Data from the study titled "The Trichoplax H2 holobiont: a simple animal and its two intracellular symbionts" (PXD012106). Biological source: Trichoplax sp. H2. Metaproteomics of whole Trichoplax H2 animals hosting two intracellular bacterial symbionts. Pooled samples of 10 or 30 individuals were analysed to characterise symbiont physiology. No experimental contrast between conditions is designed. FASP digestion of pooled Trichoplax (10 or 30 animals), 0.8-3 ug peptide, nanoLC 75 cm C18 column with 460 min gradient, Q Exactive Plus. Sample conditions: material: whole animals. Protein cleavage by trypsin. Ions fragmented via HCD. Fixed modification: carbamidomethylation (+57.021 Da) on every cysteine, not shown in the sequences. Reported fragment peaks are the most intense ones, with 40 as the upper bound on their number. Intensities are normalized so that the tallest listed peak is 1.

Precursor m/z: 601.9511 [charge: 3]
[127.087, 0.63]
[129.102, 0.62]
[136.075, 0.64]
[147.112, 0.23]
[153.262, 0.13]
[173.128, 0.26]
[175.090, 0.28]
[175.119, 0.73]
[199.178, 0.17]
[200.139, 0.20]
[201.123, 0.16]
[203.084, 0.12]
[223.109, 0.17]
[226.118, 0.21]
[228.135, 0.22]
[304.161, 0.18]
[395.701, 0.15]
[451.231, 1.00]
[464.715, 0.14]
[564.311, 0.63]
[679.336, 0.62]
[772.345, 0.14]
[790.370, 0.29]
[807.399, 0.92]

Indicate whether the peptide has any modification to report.
Yes, the following: oxidation on M5.

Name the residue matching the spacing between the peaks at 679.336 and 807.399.
They sit 128.063 apart, and that matches glutamine (Q) (residue mass 128.059).

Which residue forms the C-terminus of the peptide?
R = arginine.

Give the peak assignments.
175.119 y1 +R, 304.161 y2 +E, 451.231 y3 +F, 226.118 y3²⁺, 564.311 y4 +I, 679.336 y5 +D, 807.399 y6 +Q, 203.084 b2 +AM, 790.370 y6-NH3, 175.090 a2, 173.128 int(SI-CO), 200.139 int(VQ-CO), 201.123 int(SI), 228.135 int(VQ)

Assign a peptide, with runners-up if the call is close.
AMSIM[Oxidation]NSFVQDIFER, 95%

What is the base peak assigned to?
At m/z 451.231 the ion is y3, which denotes the last 3 residues (FER), charge 1+.